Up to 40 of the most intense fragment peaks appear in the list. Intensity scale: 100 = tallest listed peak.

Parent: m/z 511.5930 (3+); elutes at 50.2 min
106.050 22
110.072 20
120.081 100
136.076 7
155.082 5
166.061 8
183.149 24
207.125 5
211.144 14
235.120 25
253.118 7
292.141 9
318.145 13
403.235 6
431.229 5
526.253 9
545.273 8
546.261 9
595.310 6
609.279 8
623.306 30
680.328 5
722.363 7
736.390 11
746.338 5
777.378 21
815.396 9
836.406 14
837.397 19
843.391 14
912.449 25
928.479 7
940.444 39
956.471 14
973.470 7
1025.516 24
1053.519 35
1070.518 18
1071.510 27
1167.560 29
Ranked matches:
- LPPHPGHPGYINFS | fairly high
Mods: none
Molecular formula: C73H101N19O18
Error: -0.0 ppm
Backbone bonds with an ion: 5 of 13
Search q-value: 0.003
Measured neutral mass: 1531.757 Da
Marked peaks:
- y1, 106.050
- imm(H), 110.072
- imm(F), 120.081
- imm(Y), 136.076
- internal PG, 155.082
- a2, 183.149
- internal PH-CO, 207.125
- b2, 211.144
- internal PH, 235.120
- y2, 253.118
- internal HPG, 292.141
- internal PGY, 318.145
- internal PGYI, 431.229
- internal PHPGH, 526.253
- internal PGYIN, 545.273
- internal PGHPGY, 609.279
- internal PPHPGH, 623.306
- b7, 736.390
- y9-H2O, 973.470
- b10, 1053.519
- y10-H2O, 1070.518
- y10-NH3, 1071.510

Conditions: Biological source: Homo sapiens. Sample conditions: material: tooth enamel (archaeological remains). The analysis was done without digesting the sample with a protease. For these measurements the instrument was Q Exactive.